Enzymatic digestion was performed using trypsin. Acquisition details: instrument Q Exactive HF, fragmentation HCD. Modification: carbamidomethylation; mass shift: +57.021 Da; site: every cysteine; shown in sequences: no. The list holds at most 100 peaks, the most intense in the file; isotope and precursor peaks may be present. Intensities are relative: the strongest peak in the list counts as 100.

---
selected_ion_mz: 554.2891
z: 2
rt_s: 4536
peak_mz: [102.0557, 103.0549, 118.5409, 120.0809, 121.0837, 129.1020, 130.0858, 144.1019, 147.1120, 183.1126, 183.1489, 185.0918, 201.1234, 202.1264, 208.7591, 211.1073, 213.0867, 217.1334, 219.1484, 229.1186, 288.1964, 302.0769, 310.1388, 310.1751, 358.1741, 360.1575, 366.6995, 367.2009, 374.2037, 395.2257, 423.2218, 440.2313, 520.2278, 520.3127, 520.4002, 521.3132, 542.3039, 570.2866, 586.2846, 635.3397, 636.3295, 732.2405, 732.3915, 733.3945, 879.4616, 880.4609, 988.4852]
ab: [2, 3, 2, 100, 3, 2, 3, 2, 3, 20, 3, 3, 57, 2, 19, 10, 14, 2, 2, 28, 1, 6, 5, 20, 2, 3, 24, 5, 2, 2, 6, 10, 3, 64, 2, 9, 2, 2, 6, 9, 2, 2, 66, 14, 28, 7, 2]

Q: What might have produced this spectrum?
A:
1. EVFPDPIYK (very strong)

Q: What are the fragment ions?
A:
y1+	147.1120
y2+	310.1751
y4+	520.3127
y5+	635.3397
y6+	732.3915
y6++	366.6995
y7+	879.4616
y7++	440.2313
b2+	229.1186
y1-H2O+	129.1020
y1-NH3+	130.0858
b2-H2O+	211.1073
b3-H2O+	358.1741
a1+	102.0557
a2+	201.1234
int PD-CO	185.0918
int PD	213.0867
int PDP	310.1388
int FPD	360.1575
int PIY	374.2037
int PDPI	423.2218
int PDPIY	586.2846
immonium F	120.0809
immonium F isotope	121.0837
a2+ isotope	202.1264
y6++ isotope	367.2009
y4+ isotope	521.3132
y6+ isotope	733.3945
y7+ isotope	880.4609

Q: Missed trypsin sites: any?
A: The peptide contains none.